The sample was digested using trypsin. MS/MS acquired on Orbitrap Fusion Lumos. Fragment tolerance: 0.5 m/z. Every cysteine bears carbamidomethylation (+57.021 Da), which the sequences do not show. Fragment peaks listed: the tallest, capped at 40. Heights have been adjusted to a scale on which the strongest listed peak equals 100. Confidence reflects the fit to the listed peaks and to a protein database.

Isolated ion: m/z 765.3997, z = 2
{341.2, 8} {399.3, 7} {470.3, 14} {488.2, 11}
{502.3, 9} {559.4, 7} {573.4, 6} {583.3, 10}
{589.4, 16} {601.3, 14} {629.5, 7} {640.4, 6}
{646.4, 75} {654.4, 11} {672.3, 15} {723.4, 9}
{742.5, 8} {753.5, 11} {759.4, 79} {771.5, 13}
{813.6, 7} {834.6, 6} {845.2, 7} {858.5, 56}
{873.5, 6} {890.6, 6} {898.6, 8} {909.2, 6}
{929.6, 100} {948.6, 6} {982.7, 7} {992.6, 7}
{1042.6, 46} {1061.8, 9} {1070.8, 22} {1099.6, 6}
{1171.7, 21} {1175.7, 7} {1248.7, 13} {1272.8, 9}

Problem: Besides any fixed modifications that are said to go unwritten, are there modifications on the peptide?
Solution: No.

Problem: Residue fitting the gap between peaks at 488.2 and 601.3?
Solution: The residue mass of leucine or isoleucine (L/I) is 113.1, which matches the gap of 113.1.

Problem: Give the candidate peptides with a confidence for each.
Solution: ADATEIAVIGSGAQAR
Confidence: secure
Other possibilities: none found

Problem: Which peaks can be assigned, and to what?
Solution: 929.6 is y10, 759.4 is y8, 646.4 is y7, 858.5 is y9, 1042.6 is y11, 1171.7 is y12, 589.4 is y6, 672.3 is b7, 470.3 is b5-H2O, 601.3 is b6, 771.5 is b8, 488.2 is b5, 654.4 is b7-H2O, 753.5 is b8-H2O, 583.3 is b6-H2O, 502.3 is y5, 1272.8 is y13, 341.2 is b4-H2O, 629.5 is y7-NH3, 573.4 is a6